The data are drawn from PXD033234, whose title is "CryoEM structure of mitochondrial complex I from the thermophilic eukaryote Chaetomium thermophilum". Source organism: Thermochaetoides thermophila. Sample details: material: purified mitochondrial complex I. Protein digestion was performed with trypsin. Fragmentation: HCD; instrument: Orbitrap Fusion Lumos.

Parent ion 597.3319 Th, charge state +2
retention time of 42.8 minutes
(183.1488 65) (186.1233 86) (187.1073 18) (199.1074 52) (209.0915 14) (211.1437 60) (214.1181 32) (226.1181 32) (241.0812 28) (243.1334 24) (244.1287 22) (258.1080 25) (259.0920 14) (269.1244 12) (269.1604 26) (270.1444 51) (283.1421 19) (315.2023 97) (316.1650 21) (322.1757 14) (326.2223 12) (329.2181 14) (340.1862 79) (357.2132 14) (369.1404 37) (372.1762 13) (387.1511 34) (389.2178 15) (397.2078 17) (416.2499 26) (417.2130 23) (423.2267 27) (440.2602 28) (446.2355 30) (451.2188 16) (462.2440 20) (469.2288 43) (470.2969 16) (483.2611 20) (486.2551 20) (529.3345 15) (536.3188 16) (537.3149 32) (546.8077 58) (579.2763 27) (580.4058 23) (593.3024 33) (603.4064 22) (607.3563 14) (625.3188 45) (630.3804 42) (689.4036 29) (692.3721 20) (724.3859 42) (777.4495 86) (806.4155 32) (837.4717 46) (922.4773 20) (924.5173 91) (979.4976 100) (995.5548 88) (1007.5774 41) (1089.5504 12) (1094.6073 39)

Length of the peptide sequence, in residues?
Residues: 11.

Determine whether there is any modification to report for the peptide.
The answer is no.

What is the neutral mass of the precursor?
1192.649 Da [(m/z − 1.00728) × 2].

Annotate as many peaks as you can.
199.1074 b2+, 270.1444 b3+, 315.2023 y3+, 316.1650 int PAF, 389.2178 a4+, 416.2499 y4+, 417.2130 b4+, 529.3345 y5+, 546.8077 y10++, 630.3804 y6+, 777.4495 y7+, 924.5173 y8+, 995.5548 y9+

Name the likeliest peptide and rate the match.
TPAFFTLTPAK (99%)
Looks chimeric with: LSWNVFPSSR, 2+, precursor 596.81. Ions: 446.2355 y4+, 593.3024 y5+, 692.3721 y6+, 806.4155 y7+